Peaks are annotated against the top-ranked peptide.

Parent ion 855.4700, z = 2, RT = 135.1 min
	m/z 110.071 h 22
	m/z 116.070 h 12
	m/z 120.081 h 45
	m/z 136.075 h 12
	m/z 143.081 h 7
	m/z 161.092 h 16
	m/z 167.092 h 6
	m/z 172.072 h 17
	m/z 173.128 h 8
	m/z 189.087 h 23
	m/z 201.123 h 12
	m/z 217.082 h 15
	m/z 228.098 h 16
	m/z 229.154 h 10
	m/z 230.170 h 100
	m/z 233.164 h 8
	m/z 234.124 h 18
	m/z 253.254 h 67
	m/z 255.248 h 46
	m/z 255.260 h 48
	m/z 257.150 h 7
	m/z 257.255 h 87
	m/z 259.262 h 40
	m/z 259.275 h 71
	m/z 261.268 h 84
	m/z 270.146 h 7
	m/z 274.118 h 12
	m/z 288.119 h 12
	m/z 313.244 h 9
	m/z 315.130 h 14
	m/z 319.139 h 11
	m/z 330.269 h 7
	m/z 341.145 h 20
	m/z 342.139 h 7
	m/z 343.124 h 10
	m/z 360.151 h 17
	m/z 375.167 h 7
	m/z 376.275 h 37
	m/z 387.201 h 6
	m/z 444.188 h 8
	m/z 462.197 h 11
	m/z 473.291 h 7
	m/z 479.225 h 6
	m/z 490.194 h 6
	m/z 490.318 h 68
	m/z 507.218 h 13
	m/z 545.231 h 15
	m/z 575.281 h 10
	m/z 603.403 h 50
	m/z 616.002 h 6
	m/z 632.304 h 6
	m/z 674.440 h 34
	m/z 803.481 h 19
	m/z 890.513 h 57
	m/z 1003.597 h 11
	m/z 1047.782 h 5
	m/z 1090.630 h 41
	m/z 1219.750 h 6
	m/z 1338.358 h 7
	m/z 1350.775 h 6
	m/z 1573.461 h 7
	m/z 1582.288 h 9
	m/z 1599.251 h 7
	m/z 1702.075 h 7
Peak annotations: {"y1": 376.275, "y2": 490.318, "y3": 603.403, "y4": 674.440, "y5": 803.481, "y6": 890.513, "y7": 1003.597, "y8": 1090.630, "y10": 1350.775, "b2": 189.087, "b4": 360.151, "b5": 507.218, "y2-NH3": 473.291, "b3-H2O": 228.098, "b4-H2O": 342.139, "b4-NH3": 343.124, "b5-NH3": 490.194, "a2": 161.092, "a5": 479.225, "internal SEA": 288.119, "internal GNF": 319.139, "imm. F": 120.081, "tag ion": 230.170}
Hits:
- STGNFLSLSEAINK[+229.1629] (99%)
Modifications: a TMT 6/10/11-plex tag on K14
Formula: C72[13C]4H125N18[15N]O25
Error: +3.3 ppm
Intensity explained: 44%
Bonds covered: 11 of 13
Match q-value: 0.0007
Protein's organism: Mytilus galloprovincialis
Precursor neutral mass: 1708.925 Da
Order not fixed by the main ion series: S1-T2, G3-N4

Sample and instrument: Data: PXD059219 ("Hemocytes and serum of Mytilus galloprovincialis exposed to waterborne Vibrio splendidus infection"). Taxonomy: Mytilus galloprovincialis. Mediterranean mussels were challenged with waterborne Vibrio splendidus for 24 hours and hemolymph proteomes were compared with unchallenged controls. Hemocytes and serum were analysed separately, each as a TMT 10-plex of 5 control and 5 infected pools, fractionated into 8 high-pH fractions. The sample: run type: fraction series; material: hemocytes; tmt mix: 5 control and 5 Vibrio splendidus infected pools; fraction: high pH fraction 5. The digest was prepared with trypsin. Spectra were acquired on LTQ Orbitrap Elite.